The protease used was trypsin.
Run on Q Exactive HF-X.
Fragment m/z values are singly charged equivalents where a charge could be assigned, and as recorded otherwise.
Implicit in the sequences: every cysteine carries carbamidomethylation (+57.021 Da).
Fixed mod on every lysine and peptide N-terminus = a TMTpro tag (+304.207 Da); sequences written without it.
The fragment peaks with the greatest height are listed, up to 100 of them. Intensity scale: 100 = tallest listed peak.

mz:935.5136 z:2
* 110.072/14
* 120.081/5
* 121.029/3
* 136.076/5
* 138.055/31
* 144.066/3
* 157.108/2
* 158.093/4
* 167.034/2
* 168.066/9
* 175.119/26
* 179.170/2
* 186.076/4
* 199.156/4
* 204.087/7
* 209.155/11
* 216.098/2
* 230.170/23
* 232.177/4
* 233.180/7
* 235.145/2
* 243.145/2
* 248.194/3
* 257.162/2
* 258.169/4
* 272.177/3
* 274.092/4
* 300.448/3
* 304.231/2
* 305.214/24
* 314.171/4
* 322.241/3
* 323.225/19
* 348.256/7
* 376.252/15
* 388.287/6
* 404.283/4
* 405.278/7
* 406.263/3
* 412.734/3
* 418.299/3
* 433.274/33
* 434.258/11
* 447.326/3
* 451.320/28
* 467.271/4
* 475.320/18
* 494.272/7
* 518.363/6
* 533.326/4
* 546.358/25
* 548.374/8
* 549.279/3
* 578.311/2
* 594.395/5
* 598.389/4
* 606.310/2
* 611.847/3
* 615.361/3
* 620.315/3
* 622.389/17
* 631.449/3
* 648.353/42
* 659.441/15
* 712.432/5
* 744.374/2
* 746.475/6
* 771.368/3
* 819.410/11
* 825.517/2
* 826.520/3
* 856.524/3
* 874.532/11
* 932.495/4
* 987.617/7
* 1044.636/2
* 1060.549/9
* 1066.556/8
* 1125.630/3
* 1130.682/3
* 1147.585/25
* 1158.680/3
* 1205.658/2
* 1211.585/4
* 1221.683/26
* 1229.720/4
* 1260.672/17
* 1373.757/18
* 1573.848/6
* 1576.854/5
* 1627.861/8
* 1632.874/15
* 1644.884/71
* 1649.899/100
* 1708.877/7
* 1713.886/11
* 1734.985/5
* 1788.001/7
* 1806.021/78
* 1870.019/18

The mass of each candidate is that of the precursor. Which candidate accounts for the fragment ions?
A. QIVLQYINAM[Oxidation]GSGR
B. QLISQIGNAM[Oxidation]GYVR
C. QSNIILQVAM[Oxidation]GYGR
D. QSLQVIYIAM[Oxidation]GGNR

Candidate B. b and y ion matches: 3 for A, 12 for B, 2 for C and 2 for D.

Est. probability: 99%
Annotated peaks: 136.076: immonium Y; 157.108: y1-H2O; 158.093: y1-NH3; 175.119: y1; 257.162: y2-NH3; 305.214: cleaved tag; 405.278: a1; 433.274: b1; 494.272: y4; 518.363: a2; 546.358: b2; 631.449: a3; 659.441: b3; 746.475: b4; 819.410: y8-CH4SO; 856.524: b5-H2O; 874.532: b5; 932.495: y9-CH4SO; 987.617: b6; 1044.636: b7; 1060.549: y10-CH4SO; 1130.682: a8; 1147.585: y11-CH4SO; 1158.680: b8; 1211.585: y11; 1229.720: b9; 1260.672: y12-CH4SO; 1373.757: y13-CH4SO; 1870.019: parent